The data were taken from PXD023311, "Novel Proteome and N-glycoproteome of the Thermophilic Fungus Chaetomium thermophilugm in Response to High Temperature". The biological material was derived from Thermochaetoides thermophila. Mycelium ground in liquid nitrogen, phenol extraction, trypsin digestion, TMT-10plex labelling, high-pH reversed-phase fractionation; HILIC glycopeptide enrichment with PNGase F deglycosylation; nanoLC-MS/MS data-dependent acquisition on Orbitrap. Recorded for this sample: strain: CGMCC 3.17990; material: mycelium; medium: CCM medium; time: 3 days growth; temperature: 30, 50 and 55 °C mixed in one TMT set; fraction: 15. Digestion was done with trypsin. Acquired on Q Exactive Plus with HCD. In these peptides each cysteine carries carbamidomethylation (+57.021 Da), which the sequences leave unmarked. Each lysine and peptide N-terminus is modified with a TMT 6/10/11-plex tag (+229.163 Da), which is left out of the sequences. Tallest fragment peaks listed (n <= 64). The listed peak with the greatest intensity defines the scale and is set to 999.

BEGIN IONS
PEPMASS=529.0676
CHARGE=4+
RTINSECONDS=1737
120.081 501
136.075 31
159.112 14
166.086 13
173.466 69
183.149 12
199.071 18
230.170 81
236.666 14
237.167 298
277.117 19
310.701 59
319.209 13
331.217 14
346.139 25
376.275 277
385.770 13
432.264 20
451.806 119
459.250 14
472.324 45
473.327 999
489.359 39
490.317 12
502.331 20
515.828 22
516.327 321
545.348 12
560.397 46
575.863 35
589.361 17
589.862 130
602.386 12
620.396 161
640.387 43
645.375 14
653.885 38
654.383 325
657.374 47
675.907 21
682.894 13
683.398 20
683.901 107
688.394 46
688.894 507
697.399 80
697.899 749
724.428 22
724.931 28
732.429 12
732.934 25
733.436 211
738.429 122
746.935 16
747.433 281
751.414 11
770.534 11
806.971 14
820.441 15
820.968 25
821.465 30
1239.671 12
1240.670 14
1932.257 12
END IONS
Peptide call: TTLKEFESVFPK
Certainty: near certain
PTMs: only the fixed ones
Calculated monoisotopic mass: 2112.2439 Da
Mass error: -1.2 ppm
Intensity explained: 80%
Protein match: Putative farnesyl pyrophosphate protein (CTHT_0028580, G0S7R8)
Protein positions: 5-16
Species: Chaetomium thermophilum
Order not shown by the fragments: none
Annotated peaks: immonium F at 120.081, whole tag at 230.170, y2 2+ at 237.167, int EF at 277.117, y3 2+ at 310.701, b1 at 331.217, y1 at 376.275, b2 at 432.264, b4 2+ at 451.806, y2 at 473.327, b5 2+ at 516.327, b3 at 545.348, b6 2+ at 589.862, y3-H2O at 602.386, y3 at 620.396, b7-H2O 2+ at 645.375, b7 2+ at 654.383, b8-H2O 2+ at 688.894, b8 2+ at 697.899, b9-H2O 2+ at 738.429, b9 2+ at 747.433, b10 2+ at 820.968, b10 2+ isotope at 821.465